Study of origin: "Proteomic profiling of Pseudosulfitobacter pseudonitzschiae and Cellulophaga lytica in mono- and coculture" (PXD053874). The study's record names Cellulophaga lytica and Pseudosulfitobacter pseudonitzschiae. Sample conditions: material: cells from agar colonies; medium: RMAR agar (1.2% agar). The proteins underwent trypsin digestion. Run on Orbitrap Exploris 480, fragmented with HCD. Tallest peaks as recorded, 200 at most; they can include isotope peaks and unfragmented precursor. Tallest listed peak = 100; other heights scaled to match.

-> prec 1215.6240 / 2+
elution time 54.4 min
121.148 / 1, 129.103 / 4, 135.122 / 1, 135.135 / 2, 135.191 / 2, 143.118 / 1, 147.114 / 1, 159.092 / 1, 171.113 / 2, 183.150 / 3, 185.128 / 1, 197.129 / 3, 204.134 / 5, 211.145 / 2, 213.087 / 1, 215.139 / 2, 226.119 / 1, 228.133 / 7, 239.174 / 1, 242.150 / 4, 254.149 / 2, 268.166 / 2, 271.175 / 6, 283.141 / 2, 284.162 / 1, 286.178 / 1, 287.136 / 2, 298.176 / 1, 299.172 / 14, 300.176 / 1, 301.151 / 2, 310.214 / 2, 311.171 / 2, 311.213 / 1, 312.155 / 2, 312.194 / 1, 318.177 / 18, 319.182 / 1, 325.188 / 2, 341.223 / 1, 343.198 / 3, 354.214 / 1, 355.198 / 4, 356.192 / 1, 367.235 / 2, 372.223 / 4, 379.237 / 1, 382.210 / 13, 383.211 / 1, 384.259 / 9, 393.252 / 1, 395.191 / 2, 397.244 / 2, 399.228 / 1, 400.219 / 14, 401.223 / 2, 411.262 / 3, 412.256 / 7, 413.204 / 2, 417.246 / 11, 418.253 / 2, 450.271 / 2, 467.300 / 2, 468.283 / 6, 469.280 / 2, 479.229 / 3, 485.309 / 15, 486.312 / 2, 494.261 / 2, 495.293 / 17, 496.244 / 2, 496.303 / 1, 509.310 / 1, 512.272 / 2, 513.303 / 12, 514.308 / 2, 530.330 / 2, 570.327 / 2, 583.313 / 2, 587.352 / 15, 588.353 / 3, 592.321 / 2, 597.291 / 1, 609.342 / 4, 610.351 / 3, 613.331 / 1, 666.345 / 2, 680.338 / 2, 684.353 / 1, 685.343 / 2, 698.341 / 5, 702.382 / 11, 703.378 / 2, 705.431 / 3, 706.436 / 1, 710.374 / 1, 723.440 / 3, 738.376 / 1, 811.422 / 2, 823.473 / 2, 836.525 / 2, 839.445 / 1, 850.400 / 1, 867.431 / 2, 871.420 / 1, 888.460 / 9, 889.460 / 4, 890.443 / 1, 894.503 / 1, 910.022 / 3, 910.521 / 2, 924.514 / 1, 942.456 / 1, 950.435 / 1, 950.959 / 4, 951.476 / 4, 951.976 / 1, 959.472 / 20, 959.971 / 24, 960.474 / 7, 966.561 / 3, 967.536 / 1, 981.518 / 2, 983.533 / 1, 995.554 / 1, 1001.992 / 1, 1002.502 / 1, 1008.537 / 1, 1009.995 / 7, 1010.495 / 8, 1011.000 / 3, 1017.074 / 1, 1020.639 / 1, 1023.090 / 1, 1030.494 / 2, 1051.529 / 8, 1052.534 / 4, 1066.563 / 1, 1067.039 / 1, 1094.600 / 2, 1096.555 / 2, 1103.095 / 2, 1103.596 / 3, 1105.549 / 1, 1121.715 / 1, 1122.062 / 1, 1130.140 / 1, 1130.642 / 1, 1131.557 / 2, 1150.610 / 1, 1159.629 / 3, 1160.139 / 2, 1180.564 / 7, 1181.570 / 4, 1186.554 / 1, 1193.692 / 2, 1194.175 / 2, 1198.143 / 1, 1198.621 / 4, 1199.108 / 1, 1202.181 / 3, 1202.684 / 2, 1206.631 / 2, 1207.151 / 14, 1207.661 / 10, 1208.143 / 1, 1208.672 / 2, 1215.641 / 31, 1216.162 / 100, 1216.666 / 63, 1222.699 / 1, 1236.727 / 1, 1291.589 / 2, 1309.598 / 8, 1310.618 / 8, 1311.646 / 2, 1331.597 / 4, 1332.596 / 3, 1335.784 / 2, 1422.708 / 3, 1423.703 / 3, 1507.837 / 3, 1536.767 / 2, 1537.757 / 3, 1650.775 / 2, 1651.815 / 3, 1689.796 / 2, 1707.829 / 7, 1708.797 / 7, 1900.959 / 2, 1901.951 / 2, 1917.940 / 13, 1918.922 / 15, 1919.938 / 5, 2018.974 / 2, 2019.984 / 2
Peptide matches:
1) GLGALTPIGNNIEEYWDGLVNGK - high, 99%
Elemental formula: C109H168N28O35
Calculated monoisotopic mass: 2429.2227 Da
Precursor mass error: +4.4 ppm
Intensity explained: 43%
Cleavages seen: 19 of 22
Protein match: 3-oxoacyl-[acyl-carrier-protein] synthase 2 (Celly_1253, F0RGQ2)
Measured neutral mass: 2429.233 Da
Peptide ends: one end was not made by the enzyme
Order not fixed by the main ion series: G1-L2, P7-I8, N11-I12
Ions assigned: 129.103 = y_1-H2O, 143.118 = a_2, 147.114 = y_1, 159.092 = Imm-W, 171.113 = b_2, 183.150 = internal-PI-CO, 185.128 = internal-AL, 197.129 = internal-LT-H2O, 204.134 = y_2, 211.145 = internal-PI, 215.139 = internal-LT, 228.133 = b_3, 242.150 = internal-LGA, 268.166 = internal-PIG, 271.175 = a_4, 286.178 = internal-ALT, 299.172 = b_4, 300.176 = b_4 isotope, 301.151 = y_3-NH3, 312.194 = internal-LTP, 318.177 = y_3, 319.182 = y_3 isotope, 343.198 = internal-GALT, 382.210 = internal-PIGN, 383.211 = internal-PIGN isotope, 384.259 = a_5, 400.219 = y_4-NH3, 401.223 = y_4-NH3 isotope, 412.256 = b_5, 417.246 = y_4, 418.253 = y_4 isotope, 485.309 = a_6, 486.312 = a_6 isotope, 495.293 = b_6-H2O, 513.303 = b_6, 514.308 = b_6 isotope, 530.330 = y_5, 570.327 = y_6-NH3, 587.352 = y_6, 588.353 = y_6 isotope, 702.382 = y_7, 705.431 = b_8-H2O, 706.436 = b_8-H2O isotope, 723.440 = b_8, 888.460 = y_8, 889.460 = y_8 isotope, 894.503 = b_10, 950.959 = y_17-NH3++, 959.472 = y_17++, 959.971 = y_17++ isotope, 960.474 = y_17++ 2nd isotope, 1009.995 = y_18++, 1010.495 = y_18++ isotope, 1011.000 = y_18++ 2nd isotope, 1051.529 = y_9, 1052.534 = y_9 isotope, 1122.062 = y_21-NH3++, 1180.564 = y_10, 1181.570 = y_10 isotope, 1291.589 = y_11-H2O, 1309.598 = y_11, 1650.775 = y_14, 1689.796 = y_15-H2O, 1917.940 = y_17, 2018.974 = y_18, 2019.984 = y_18 isotope